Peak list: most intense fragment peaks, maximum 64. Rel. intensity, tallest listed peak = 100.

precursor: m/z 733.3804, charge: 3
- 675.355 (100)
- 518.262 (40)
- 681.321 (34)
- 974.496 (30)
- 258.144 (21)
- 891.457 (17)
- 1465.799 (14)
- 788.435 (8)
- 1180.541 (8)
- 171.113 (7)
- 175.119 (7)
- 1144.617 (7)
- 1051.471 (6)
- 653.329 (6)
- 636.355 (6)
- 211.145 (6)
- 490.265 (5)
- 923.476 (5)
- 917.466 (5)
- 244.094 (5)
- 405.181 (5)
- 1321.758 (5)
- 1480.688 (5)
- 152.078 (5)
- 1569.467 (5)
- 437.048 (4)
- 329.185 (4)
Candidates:
1. [Carbamidomethyl]-SPYIYPLYGLGELPQGFAR: 0.75
Observed mass: 2197.119 Da
Fragment assignments:
- 675.355 (100) (y6)
- 518.262 (40) (b4)
- 681.321 (34) (b5)
- 974.496 (30) (y9)
- 258.144 (21) (n/a)
- 891.457 (17) (b7)
- 1465.799 (14) (n/a)
- 788.435 (8) (y7)
- 1180.541 (8) (n/a)
- 171.113 (7) (internal GL)
- 175.119 (7) (y1)
- 1144.617 (7) (y11)
- 1051.471 (6) (n/a)
- 653.329 (6) (a5)
- 636.355 (6) (n/a)
- 211.145 (6) (internal PL)
- 490.265 (5) (a4)
- 923.476 (5) (n/a)
- 917.466 (5) (y8)
- 244.094 (5) (n/a)
- 405.181 (5) (b3)
- 1321.758 (5) (n/a)
- 1480.688 (5) (n/a)
- 152.078 (5) (n/a)
- 1569.467 (5) (n/a)
- 437.048 (4) (n/a)
- 329.185 (4) (n/a)

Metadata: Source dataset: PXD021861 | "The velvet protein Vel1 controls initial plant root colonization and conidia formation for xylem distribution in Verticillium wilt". In terms of species, the sample is from Verticillium dahliae JR2. The sample: strain: JR2; material: mycelium; medium: potato dextrose medium; time: 72 h growth; extract: GFP-Trap affinity pull-down. Enzyme: trypsin. Measurements were performed with Q Exactive HF as the instrument. Fragment peaks have been charge-reduced to 1+ wherever their charge could be determined.